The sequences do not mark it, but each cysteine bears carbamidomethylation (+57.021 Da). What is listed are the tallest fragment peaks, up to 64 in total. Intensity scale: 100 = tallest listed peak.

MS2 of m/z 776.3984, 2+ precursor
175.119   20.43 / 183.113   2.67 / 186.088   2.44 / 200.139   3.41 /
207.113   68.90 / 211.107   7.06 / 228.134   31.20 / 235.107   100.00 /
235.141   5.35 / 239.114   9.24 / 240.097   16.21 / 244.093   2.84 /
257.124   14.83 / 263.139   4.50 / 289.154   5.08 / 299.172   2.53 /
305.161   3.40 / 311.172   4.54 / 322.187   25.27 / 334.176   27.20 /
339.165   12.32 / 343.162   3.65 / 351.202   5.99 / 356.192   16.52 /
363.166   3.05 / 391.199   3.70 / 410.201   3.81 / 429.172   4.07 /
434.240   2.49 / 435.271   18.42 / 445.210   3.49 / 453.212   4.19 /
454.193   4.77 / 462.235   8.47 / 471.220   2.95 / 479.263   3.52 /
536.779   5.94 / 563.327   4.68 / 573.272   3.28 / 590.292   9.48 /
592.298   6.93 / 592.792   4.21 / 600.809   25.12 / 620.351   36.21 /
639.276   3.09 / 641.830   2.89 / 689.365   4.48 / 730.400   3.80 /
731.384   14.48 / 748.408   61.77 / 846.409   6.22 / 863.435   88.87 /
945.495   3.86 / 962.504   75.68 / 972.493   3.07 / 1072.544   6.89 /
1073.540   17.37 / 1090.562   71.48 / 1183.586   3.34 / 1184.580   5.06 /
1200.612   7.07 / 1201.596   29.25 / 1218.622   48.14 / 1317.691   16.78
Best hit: AYVQQVDQGQIFR 0.99
Modifications: none | Formula: C69H106N20O21 | Cleavages seen: 11 of 12 | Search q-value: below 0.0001 | Species: Pseudomonas aeruginosa | Order not fixed by the main ion series: A1-Y2
Fragment annotation: 175.119 y1 | 322.187 y2 | 435.271 y3 | 563.327 y4 | 620.351 y5 | 748.408 y6 | 863.435 y7 | 962.504 y8 | 1090.562 y9 | 1218.622 y10 | 1317.691 y11 | 235.107 b2 | 334.176 b3 | 462.235 b4 | 590.292 b5 | 689.365 b6 | 305.161 y2-NH3 | 731.384 y6-NH3 | 846.409 y7-NH3 | 1072.544 y9-H2O | 1073.540 y9-NH3 | 536.779 y9-H2O++ | 1200.612 y10-H2O | 1201.596 y10-NH3 | 600.809 y10-H2O++ | 445.210 b4-NH3 | 573.272 b5-NH3 | 207.113 a2 | 434.240 a4 | 186.088 QG internal | 200.139 VQ-CO internal | 228.134 VQ internal | 244.093 DQ internal | 257.124 QQ internal | 263.139 YV internal | 299.172 GQI internal | 343.162 QVD internal | 356.192 VQQ internal | 391.199 YVQ internal | 429.172 DQGQ internal | 471.220 QQVD internal

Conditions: The specimen is from Pseudomonas aeruginosa PAO1. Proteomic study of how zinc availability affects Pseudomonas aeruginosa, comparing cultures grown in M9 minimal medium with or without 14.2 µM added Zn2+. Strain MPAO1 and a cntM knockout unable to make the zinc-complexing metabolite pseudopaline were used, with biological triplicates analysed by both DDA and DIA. Sample conditions: material: cells; medium: M9 minimal medium; time: 16 h (mid-log phase). Proteins were subjected to digestion with trypsin. Instrument used: Q Exactive.